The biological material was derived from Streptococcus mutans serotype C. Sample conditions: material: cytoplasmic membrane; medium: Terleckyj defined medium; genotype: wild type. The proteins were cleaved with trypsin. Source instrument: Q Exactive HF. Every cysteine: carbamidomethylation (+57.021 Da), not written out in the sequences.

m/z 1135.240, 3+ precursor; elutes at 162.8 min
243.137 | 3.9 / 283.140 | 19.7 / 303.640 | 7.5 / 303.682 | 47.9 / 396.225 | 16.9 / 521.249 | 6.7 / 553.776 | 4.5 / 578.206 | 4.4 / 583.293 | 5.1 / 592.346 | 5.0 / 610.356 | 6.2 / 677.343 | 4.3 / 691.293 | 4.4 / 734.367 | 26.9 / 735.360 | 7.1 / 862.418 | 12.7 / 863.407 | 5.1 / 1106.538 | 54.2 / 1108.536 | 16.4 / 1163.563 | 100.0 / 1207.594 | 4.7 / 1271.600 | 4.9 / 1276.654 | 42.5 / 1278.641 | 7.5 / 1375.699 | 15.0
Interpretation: TLPNAIFTGFYLFDGEELVLGPFQGGVSCVR, 90%
Chemical formula: C158H235N37O45S
Theoretical neutral mass: 3402.6958 Da
Matched intensity: 74%
Cleavages seen: 9 of 30
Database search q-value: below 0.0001
Protein match: GAF domain-containing protein (IGS65_000825, A0AAX1K2S2)
Species: Streptococcus mutans
Observed mass: 3402.698 Da
Residues the ladder does not order: T1-I6, F7-L18, P22-F23, G26-V27, S28-R31
Fragment annotation:
- 521.249: y4
- 677.343: y6
- 734.367: y7
- 862.418: y8
- 1106.538: y10
- 553.776: y10++
- 1163.563: y11
- 1276.654: y12
- 1375.699: y13
- 610.356: b6
- 592.346: b6-H2O
- 1207.594: b11-H2O
- 283.140: int PNA
- 396.225: int LPNA